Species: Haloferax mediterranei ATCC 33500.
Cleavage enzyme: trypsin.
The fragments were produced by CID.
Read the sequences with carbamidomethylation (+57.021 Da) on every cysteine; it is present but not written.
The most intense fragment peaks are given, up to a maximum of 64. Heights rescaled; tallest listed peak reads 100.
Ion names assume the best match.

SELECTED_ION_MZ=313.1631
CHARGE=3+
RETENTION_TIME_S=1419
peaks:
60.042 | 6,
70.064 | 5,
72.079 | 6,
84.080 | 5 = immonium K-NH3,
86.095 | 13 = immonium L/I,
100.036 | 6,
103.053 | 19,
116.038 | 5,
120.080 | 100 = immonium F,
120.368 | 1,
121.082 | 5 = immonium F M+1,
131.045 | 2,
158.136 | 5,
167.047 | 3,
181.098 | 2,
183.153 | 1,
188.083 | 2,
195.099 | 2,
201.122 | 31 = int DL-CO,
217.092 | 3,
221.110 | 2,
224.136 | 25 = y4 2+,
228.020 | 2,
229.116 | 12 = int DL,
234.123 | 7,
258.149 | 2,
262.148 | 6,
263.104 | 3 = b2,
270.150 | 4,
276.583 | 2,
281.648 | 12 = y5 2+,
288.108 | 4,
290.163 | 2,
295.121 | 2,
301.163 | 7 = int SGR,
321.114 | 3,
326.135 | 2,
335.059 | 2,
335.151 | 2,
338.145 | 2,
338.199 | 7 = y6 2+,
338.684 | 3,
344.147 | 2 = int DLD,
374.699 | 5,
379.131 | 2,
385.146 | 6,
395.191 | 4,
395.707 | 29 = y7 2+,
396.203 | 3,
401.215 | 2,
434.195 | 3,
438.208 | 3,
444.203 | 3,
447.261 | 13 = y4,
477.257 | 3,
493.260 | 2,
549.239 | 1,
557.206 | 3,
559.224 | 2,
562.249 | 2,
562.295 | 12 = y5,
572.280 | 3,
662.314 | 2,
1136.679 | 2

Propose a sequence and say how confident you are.
FDLDSGRK
Match confidence: probable